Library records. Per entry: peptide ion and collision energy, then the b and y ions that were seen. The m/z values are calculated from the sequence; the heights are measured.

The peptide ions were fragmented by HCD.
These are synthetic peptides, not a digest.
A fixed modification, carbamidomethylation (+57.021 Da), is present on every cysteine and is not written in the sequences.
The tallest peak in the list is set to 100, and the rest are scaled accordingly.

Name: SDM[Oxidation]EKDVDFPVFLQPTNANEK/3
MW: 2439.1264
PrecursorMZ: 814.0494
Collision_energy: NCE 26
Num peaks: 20
147.11 14 y1
387.19 7 y7(2+)
468.68 3 b8(2+)
542.22 8 b9(2+)
575.28 4 y5
590.74 24 b10(2+)
640.28 17 b11(2+)
676.33 4 y6
679.36 4 y12(2+)
713.81 7 b12(2+)
773.38 100 y7
821.33 5 b7
901.44 15 y8
936.36 5 b8
1014.52 14 y9
1083.43 27 b9
1161.59 14 y10
1260.66 6 y11
1279.55 15 b11
1539.70 3 b13

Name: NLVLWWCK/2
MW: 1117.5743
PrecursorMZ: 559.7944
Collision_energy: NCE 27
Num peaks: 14
147.11 3 y1
228.13 53 b2
307.14 16 y2
327.20 51 b3
396.70 2 y5(2+)
440.29 5 b4
446.23 2 y6(2+)
493.22 23 y3
502.77 1 y7(2+)
626.37 1 b5
679.30 44 y4
792.39 95 y5
891.45 100 y6
1004.54 2 y7

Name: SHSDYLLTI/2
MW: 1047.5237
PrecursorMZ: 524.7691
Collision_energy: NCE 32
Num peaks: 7
132.10 78 y1
225.10 50 b2
233.15 100 y2
427.16 21 b4
590.22 44 b5
703.30 100 b6
816.39 30 b7

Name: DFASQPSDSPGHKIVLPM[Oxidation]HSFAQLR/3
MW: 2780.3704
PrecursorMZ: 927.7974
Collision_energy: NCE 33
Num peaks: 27
175.12 18 y1
263.10 100 b2
288.20 3 y2
334.14 60 b3
416.26 2 y3
421.17 20 b4
429.73 6 y7(2+)
487.30 5 y4
503.25 4 y8(2+)
549.23 3 b5
551.78 22 y9(2+)
608.32 6 y10(2+)
634.37 9 y5
721.40 16 y6
778.44 4 y13(2+)
846.97 3 y14(2+)
858.46 16 y7
924.01 12 y16(2+)
967.53 13 y17(2+)
1005.49 2 y8
1025.04 3 y18(2+)
1068.55 4 y19(2+)
1102.55 26 y9
1117.08 51 y20(2+)
1215.63 8 y10
1224.63 5 y22(2+)
1314.70 6 y11

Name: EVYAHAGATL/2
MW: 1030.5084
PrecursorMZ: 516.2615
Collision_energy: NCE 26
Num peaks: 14
132.10 71 y1
229.12 30 b2
233.15 56 y2
402.21 5 y8(2+)
432.25 3 y5
450.71 2 b9(2+)
569.30 16 y6
600.28 4 b5
640.34 19 y7
671.31 6 b6
728.34 5 b7
799.37 25 b8
803.40 100 y8
900.42 18 b9